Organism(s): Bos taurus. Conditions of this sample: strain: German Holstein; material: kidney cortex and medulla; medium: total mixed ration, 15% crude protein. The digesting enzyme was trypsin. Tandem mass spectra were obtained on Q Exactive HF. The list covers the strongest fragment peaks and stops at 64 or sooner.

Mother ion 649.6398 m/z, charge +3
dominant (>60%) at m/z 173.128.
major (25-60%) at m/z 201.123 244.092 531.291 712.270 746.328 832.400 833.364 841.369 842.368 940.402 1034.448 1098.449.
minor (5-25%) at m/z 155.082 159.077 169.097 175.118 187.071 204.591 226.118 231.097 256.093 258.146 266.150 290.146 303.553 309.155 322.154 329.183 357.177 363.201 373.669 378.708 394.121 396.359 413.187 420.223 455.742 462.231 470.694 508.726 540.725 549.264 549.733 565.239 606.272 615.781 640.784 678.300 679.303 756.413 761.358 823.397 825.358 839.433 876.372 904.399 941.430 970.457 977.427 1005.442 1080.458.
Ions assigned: {"175.118": "y1", "290.146": "y2", "746.328": "y6", "373.669": "y6 2+", "833.364": "y7", "904.399": "y8", "1005.442": "y9", "615.781": "y11 2+", "832.400": "y16 2+", "187.071": "b2", "549.264": "b6", "823.397": "y16-H2O 2+", "159.077": "a2", "266.150": "int. APP", "357.177": "int. TASP", "363.201": "int. APPP", "531.291": "int. PPPAPA"}
Suggested sequence: DAPPPAPAPQTASPTEEDR
Estimated confidence: 99%
PTMs: none; Calculated mass: 1945.9017 Da; From protein: Glucosidase 2 subunit beta (PRKCSH, Q28034); Taxon: Bos taurus; Measured neutral mass: 1945.898 Da
Apparently also in the isolation window: SLGTDLM(+15.99)NEM(+15.99)R (2+), giving b2 201.123, b3 258.146, y2 322.154, y4 565.239, y5 712.270, y6 825.358, b9 977.427, y9 1098.449